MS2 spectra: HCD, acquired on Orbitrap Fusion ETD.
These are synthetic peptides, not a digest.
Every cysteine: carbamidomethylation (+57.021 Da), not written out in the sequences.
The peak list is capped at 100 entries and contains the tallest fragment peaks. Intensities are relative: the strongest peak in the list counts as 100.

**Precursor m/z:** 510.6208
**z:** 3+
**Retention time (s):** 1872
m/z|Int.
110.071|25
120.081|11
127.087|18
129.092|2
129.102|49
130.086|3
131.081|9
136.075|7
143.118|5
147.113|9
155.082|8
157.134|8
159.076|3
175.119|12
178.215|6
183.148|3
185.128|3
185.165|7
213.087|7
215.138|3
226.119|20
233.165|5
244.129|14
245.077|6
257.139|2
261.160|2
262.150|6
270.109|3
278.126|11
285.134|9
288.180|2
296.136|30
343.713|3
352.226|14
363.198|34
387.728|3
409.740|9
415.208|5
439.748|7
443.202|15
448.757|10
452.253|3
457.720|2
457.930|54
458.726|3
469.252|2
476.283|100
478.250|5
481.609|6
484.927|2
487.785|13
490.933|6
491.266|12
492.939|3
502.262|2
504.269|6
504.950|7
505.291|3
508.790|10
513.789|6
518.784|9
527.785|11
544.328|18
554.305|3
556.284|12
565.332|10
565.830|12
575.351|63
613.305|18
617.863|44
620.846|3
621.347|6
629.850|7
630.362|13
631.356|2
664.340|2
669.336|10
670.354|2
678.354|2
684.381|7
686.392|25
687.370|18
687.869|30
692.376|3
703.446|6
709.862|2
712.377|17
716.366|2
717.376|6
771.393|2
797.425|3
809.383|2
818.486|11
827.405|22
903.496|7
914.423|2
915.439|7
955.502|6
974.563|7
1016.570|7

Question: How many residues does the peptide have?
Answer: Its length is 14 residues.

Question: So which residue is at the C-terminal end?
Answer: R (arginine).

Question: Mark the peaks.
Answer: 110.071 -> imm(H), 120.081 -> imm(F), 131.081 -> a2, 159.076 -> b2, 175.119 -> y1, 215.138 -> internal-IT, 233.165 -> internal-FL-CO, 244.129 -> internal-DK, 257.139 -> internal-HF-CO, 261.160 -> internal-FL, 262.150 -> y2, 278.126 -> b3-H2O, 285.134 -> internal-HF, 288.180 -> y5++, 296.136 -> b3, 343.713 -> y6-NH3++, 352.226 -> y6++, 363.198 -> y3, 409.740 -> y7++, 415.208 -> a4, 443.202 -> b4, 457.930 -> y12+++, 469.252 -> b9-H2O++, 476.283 -> y4, 478.250 -> b9++, 481.609 -> y13+++, 487.785 -> y9++, 504.950 -> prec-NH3+++, 505.291 -> prec-NH3+++ isotope, 518.784 -> b10-H2O++, 527.785 -> b10++, 544.328 -> y10++, 556.284 -> b5, 575.351 -> y5, 613.305 -> b6, 617.863 -> y11++, 684.381 -> a7, 686.392 -> y12++, 703.446 -> y6, 712.377 -> b7, 827.405 -> b8, 955.502 -> b9, 974.563 -> y9

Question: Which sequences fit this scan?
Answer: SAHFLGVDKVITSR
P(correct): 99%
Lower-ranked matches: -